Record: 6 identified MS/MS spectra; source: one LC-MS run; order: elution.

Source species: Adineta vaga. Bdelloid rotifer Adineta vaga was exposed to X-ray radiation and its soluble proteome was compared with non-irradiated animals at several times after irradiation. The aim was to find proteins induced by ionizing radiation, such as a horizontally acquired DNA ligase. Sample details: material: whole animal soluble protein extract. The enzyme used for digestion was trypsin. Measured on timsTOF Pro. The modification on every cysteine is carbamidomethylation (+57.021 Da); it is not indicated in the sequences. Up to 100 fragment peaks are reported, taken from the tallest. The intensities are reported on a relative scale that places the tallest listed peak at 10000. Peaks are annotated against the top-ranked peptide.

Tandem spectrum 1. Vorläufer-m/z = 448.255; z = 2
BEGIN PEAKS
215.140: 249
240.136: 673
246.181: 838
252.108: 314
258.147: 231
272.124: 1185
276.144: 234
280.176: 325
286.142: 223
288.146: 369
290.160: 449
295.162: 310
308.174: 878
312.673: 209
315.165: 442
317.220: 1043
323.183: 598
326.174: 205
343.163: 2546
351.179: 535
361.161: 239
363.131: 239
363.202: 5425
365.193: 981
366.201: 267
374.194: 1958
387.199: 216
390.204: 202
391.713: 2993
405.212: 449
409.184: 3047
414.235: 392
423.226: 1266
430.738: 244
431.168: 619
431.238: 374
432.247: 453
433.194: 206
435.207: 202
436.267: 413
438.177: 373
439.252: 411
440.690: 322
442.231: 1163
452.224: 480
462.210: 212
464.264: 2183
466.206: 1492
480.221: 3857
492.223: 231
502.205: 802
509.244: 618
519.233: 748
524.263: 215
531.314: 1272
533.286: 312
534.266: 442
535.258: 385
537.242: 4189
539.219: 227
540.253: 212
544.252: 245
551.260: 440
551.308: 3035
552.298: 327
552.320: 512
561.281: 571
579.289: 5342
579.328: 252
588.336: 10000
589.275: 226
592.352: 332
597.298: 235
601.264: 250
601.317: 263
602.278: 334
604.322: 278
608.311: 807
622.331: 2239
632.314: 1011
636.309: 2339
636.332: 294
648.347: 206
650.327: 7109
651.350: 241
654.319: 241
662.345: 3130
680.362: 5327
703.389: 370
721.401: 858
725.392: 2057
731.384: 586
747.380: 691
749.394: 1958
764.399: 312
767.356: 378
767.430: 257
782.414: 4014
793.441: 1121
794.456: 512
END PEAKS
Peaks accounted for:
y(2)+ +VK: 246.181
y(3)+ +A: 317.220
y(4)+ +D: 432.247
y(5)+ +V: 531.314
y(6)+ +G: 588.336
y(7)+ +H: 725.392
y(7)++: 363.202
y(8)+ +G: 782.414
y(8)++: 391.713
b(3)+ +IGH: 308.174
b(4)+ +G: 365.193
b(5)+ +V: 464.264
b(6)+ +D: 579.289
b(7)+ +A: 650.327
b(8)+ +V: 749.394
y(4)-H2O+: 414.235
y(8)-H2O+: 764.399
b(3)-H2O+: 290.160
b(6)-H2O+: 561.281
b(7)-H2O+: 632.314
b(8)-H2O+: 731.384
b(8)-H2O++: 366.201
a(3)+: 280.176
a(5)+: 436.267
a(7)+: 622.331
a(8)+: 721.401
p-H2O++: 439.252
internal-GHG: 252.108
internal-GVD: 272.124
internal-VDA: 286.142
internal-GVDA: 343.163
internal-GHGV: 351.179
internal-HGVD: 409.184
Rank 1: IGHGVDAVK
Confidence in the match: firm
Intensity explained: 56%; Neutral mass: 894.495 Da

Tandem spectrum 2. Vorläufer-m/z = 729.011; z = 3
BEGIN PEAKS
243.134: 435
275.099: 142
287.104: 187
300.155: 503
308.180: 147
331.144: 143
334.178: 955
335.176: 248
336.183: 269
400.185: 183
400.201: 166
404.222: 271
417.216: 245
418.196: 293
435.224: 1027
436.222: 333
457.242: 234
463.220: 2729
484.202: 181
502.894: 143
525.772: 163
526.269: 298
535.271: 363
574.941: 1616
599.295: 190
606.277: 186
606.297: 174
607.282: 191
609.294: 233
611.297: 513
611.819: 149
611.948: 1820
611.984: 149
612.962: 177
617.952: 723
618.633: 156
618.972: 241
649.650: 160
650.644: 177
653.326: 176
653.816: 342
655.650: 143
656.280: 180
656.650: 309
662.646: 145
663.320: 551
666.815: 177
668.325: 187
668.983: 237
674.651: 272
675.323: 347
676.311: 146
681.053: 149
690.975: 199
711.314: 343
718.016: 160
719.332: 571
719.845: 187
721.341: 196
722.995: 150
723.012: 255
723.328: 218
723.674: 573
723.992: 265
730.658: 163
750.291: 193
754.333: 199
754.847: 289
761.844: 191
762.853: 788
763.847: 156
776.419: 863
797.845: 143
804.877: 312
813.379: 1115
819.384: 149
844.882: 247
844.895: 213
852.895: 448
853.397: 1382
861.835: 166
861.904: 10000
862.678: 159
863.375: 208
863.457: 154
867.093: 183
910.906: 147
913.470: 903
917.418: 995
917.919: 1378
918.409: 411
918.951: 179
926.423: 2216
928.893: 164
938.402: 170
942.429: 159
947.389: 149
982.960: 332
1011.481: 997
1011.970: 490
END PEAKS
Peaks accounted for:
y(3)+ +TQR: 404.222
y(4)+ +M: 535.271
y(5)+ +Q: 663.320
y(6)+ +L: 776.419
y(7)+ +H: 913.470
y(7)++: 457.242
y(8)++ +H: 525.772
y(10)++ +GN: 611.297
y(12)++ +SE: 719.332
y(13)++ +S: 762.853
y(14)++ +T: 813.379
y(15)++ +P: 861.904
y(16)++ +E: 926.423
y(16)+++: 617.952
y(17)++ +I: 982.960
y(17)+++: 655.650
y(18)++ +G: 1011.481
y(18)+++: 674.651
b(3)+ +YGI: 334.178
b(4)+ +E: 463.220
b(14)++: 761.844
y(11)-H2O++: 666.815
y(13)-NH3++: 754.333
y(14)-NH3++: 804.877
y(15)-H2O++: 852.895
y(15)-NH3++: 853.397
y(16)-H2O++: 917.418
y(16)-NH3++: 917.919
a(4)+: 435.224
p-H2O+++: 723.012
p-NH3+++: 723.328
internal-IE: 243.134
internal-GIE: 300.155
Rank 1: YGIEPTSSEGNHHLQMTQR
Confidence in the match: firm
Intensity explained: 65%; Neutral mass: 2184.011 Da

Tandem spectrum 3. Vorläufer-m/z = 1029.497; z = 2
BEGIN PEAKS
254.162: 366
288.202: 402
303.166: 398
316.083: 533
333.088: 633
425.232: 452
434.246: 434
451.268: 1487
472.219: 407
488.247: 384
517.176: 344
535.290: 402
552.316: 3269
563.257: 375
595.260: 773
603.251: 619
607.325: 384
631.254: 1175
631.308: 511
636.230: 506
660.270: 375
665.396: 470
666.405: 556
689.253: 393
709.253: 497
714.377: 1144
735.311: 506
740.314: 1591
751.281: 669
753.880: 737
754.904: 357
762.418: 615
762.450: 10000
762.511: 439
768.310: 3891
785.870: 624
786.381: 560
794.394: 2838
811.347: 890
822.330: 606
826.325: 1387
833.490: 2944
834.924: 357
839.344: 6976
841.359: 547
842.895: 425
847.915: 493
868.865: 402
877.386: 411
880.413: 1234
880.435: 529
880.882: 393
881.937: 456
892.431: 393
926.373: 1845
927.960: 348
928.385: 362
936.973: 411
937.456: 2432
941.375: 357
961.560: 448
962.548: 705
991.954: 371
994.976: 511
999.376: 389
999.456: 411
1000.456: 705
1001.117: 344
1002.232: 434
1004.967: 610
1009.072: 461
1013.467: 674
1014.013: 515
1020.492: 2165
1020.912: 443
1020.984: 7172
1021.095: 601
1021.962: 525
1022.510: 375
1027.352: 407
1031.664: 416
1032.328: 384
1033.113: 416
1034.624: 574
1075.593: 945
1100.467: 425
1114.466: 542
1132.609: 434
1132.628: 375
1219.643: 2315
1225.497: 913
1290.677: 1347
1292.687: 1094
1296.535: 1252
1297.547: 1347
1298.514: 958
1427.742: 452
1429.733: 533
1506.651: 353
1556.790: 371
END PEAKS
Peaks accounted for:
y(2)+ +IR: 288.202
y(3)+ +Y: 451.268
y(4)+ +T: 552.316
y(5)+ +I: 665.396
y(6)+ +P: 762.450
y(7)+ +A: 833.490
y(8)+ +Q: 961.560
y(9)+ +N: 1075.593
y(10)+ +G: 1132.609
y(11)+ +S: 1219.643
y(12)+ +A: 1290.677
y(13)+ +H: 1427.742
y(13)++: 714.377
y(14)++ +C: 794.394
y(16)++ +GD: 880.413
y(17)++ +I: 936.973
b(6)+: 631.254
b(7)+ +H: 768.310
b(8)+ +A: 839.344
b(9)+ +S: 926.373
b(12)+ +GNQ: 1225.497
b(13)+ +A: 1296.535
b(15)+ +PI: 1506.651
y(3)-NH3+: 434.246
y(4)-NH3+: 535.290
y(14)-NH3++: 785.870
y(15)-H2O++: 842.895
y(17)-H2O++: 927.960
b(7)-NH3+: 751.281
b(8)-NH3+: 822.330
b(17)-NH3++: 877.386
a(6)+: 603.251
a(7)+: 740.314
a(8)+: 811.347
p-H2O++: 1020.492
p-NH3++: 1020.984
internal-GDC: 333.088
b(13)+ 13C: 1297.547
Rank 1: ANIGDCHASGNQAPITYIR
Confidence in the match: firm
Intensity explained: 66%; Neutral mass: 2056.979 Da

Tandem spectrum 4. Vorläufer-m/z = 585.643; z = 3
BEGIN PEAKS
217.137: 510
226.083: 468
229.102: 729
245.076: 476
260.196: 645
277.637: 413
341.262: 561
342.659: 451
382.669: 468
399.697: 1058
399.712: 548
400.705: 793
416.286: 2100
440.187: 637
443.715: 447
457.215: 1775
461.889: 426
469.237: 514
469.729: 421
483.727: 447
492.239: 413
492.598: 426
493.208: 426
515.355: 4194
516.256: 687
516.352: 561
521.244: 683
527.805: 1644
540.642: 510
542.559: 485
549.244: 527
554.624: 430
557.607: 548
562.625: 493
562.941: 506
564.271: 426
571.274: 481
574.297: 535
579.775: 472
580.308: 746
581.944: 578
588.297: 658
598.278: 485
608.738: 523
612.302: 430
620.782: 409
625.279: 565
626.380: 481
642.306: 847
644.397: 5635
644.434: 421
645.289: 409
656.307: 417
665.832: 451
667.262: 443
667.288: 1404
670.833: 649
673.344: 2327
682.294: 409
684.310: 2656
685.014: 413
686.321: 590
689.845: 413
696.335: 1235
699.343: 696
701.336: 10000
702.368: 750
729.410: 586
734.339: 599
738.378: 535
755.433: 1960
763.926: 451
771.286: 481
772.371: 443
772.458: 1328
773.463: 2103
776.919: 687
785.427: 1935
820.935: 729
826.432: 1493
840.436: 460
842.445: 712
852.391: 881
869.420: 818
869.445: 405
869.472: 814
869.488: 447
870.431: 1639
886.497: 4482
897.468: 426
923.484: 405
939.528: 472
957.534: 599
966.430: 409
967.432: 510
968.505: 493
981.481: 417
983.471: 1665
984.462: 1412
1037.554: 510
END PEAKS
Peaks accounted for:
y(2)+ +LK: 260.196
y(4)+ +GV: 416.286
y(5)+ +V: 515.355
y(6)+ +E: 644.397
y(7)+ +Q: 772.458
y(8)+ +N: 886.497
y(9)+ +A: 957.534
y(10)++ +P: 527.805
y(14)++: 785.427
y(15)++ +A: 820.935
b(4)+: 457.215
b(5)++ +P: 277.637
b(6)+ +F: 701.336
b(7)++ +P: 399.697
b(8)+ +A: 869.420
b(9)+ +N: 983.471
b(9)++: 492.239
b(11)++ +QE: 620.782
y(6)-H2O+: 626.380
y(7)-NH3+: 755.433
y(8)-NH3+: 869.472
y(9)-H2O+: 939.528
y(10)-NH3+: 1037.554
y(14)-NH3++: 776.919
b(4)-NH3+: 440.187
b(6)-NH3+: 684.310
b(6)-NH3++: 342.659
b(8)-NH3+: 852.391
b(9)-NH3+: 966.430
b(9)-NH3++: 483.727
a(6)+: 673.344
internal-DRPF: 516.256
Rank 1: NADRPFPANQEVGVLK
Confidence in the match: firm
Intensity explained: 56%; Neutral mass: 1753.907 Da

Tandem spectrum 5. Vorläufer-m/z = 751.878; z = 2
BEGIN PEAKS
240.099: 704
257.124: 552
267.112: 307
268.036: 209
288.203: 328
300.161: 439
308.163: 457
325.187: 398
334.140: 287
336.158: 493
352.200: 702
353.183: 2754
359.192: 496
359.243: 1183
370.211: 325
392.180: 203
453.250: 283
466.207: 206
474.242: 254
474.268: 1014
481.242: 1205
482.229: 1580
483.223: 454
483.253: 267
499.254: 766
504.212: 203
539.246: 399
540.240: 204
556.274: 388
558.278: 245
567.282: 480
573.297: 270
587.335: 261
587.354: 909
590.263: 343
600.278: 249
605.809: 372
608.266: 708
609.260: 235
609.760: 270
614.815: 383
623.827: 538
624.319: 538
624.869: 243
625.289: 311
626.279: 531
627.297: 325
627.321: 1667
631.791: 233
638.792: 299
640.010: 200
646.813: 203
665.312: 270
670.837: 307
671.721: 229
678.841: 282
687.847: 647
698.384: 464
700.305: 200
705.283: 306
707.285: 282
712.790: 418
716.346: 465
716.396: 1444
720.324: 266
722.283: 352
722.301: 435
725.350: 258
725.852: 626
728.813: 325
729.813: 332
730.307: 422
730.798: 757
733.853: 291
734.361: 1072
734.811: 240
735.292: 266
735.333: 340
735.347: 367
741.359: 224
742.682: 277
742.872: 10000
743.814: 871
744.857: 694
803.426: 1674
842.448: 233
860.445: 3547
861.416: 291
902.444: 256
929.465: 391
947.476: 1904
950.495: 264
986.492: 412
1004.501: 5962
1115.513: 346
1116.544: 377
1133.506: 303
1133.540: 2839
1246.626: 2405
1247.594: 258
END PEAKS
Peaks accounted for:
y(2)+ +LR: 288.203
y(3)+ +A: 359.243
y(4)+ +D: 474.268
y(5)+ +L: 587.354
y(6)+ +E: 716.396
y(7)+ +S: 803.426
y(8)+ +G: 860.445
y(9)+ +S: 947.476
y(9)++: 474.242
y(10)+ +G: 1004.501
y(11)+ +E: 1133.540
y(11)++: 567.282
y(12)+ +L: 1246.626
y(12)++: 623.827
y(13)++ +Q: 687.847
b(2)+ +QQ: 257.124
b(3)+ +L: 370.211
b(4)+ +E: 499.254
b(5)+ +G: 556.274
y(6)-H2O+: 698.384
y(8)-H2O+: 842.448
y(9)-H2O+: 929.465
y(10)-H2O+: 986.492
y(11)-H2O+: 1115.513
y(11)-H2O++: 558.278
y(12)-H2O++: 614.815
y(13)-H2O++: 678.841
b(2)-NH3+: 240.099
b(3)-H2O+: 352.200
b(3)-NH3+: 353.183
b(4)-H2O+: 481.242
b(4)-NH3+: 482.229
b(5)-NH3+: 539.246
b(6)-H2O+: 625.289
b(6)-NH3+: 626.279
p-H2O++: 742.872
Rank 1: QQLEGSGSELDALR
Confidence in the match: firm
Intensity explained: 67%; Neutral mass: 1501.741 Da

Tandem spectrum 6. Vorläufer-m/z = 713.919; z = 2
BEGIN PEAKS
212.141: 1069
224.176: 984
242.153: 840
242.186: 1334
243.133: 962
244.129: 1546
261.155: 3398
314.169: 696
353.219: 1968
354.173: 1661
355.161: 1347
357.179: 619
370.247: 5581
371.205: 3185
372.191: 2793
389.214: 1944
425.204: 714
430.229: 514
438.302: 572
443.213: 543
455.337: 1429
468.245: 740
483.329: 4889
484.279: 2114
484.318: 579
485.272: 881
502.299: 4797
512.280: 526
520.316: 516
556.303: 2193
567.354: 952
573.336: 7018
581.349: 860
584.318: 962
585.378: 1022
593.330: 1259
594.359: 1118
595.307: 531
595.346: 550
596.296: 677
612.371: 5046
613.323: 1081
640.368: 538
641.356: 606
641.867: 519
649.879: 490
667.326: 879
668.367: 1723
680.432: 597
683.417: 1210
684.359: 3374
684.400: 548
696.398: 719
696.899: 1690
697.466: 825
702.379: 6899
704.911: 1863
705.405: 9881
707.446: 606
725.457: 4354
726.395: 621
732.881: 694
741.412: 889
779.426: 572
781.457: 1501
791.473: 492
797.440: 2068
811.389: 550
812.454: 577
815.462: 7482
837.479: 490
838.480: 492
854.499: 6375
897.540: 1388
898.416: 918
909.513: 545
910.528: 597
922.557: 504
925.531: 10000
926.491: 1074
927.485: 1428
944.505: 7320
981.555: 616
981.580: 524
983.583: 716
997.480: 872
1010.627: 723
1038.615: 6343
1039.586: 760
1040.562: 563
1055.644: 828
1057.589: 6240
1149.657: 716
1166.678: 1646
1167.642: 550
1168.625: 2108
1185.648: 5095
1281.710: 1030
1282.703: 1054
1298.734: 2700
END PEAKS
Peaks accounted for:
y(2)+ +NK: 261.155
y(3)+ +Q: 389.214
y(4)+ +L: 502.299
y(5)+ +A: 573.336
y(6)+ +E: 702.379
y(7)+ +L: 815.462
y(8)+ +E: 944.505
y(9)+ +L: 1057.589
y(10)+ +Q: 1185.648
y(10)++: 593.330
y(11)+ +L: 1298.734
b(2)+ +KL: 242.186
b(3)+ +Q: 370.247
b(4)+ +L: 483.329
b(5)+ +E: 612.371
b(6)+ +L: 725.457
b(7)+ +E: 854.499
b(8)+ +A: 925.531
b(9)+ +L: 1038.615
b(10)+ +Q: 1166.678
y(2)-NH3+: 244.129
y(3)-H2O+: 371.205
y(3)-NH3+: 372.191
y(4)-NH3+: 485.272
y(8)-H2O+: 926.491
y(8)-NH3+: 927.485
y(9)-H2O+: 1039.586
y(9)-NH3+: 1040.562
y(10)-H2O+: 1167.642
y(10)-NH3+: 1168.625
y(10)-H2O++: 584.318
y(11)-NH3+: 1281.710
y(11)-NH3++: 641.356
b(2)-H2O+: 224.176
b(3)-NH3+: 353.219
b(5)-H2O+: 594.359
b(5)-NH3+: 595.346
b(6)-H2O+: 707.446
b(7)-NH3+: 837.479
b(10)-NH3+: 1149.657
a(4)+: 455.337
a(6)+: 697.466
a(8)+: 897.540
a(9)+: 1010.627
p-H2O++: 704.911
p-NH3++: 705.405
internal-LE: 243.133
internal-LEA: 314.169
internal-ELEA: 443.213
internal-LQLE: 484.279
b(7)-NH3+ 13C: 838.480
y(11)-NH3+ 13C: 1282.703
Rank 1: KLQLELEALQNK
Confidence in the match: firm
Intensity explained: 77%; Neutral mass: 1425.823 Da